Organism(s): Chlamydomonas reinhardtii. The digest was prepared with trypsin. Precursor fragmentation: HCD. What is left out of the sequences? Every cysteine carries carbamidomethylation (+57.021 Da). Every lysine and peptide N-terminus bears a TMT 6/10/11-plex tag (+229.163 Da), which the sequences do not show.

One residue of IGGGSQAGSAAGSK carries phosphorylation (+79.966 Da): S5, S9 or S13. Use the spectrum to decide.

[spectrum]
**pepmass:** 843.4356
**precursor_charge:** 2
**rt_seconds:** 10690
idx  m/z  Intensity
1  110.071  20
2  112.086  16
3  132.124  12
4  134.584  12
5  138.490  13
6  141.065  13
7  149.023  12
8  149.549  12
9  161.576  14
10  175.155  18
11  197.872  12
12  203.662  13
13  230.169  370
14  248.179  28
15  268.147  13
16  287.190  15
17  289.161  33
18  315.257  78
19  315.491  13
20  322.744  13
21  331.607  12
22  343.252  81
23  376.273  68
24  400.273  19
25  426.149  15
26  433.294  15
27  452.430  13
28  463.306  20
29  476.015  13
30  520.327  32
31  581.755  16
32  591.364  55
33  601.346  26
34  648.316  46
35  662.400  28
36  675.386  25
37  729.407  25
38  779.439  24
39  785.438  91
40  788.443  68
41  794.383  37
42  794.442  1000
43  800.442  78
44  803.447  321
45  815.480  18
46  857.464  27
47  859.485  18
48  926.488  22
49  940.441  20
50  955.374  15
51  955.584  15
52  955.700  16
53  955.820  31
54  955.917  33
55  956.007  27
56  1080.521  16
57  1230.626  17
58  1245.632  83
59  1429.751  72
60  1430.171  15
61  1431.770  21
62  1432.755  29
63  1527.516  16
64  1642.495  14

Compatible with b5 at 601.346, b7 at 800.442 and b8 at 857.464: S9. Not compatible: S5. A fit to y3 at 520.327, y4 at 591.364 and y5 at 662.400 is obtained with S9 and not with S13. The site is S9, that is, IGGGSQAGS[Phospho]AAGSK.

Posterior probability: 0.99
Fragment ions: 230.169 is intact tag; 315.257 is a1; 343.252 is b1; 376.273 is y1; 400.273 is b2; 463.306 is y2; 520.327 is y3; 591.364 is y4; 601.346 is b5; 662.400 is y5; 729.407 is b6; 788.443 is y7-H3PO4; 794.442 is parent-H3PO4++; 800.442 is b7; 857.464 is b8; 859.485 is y8-H3PO4; 926.488 is b9-H3PO4; 1245.632 is y13-H3PO4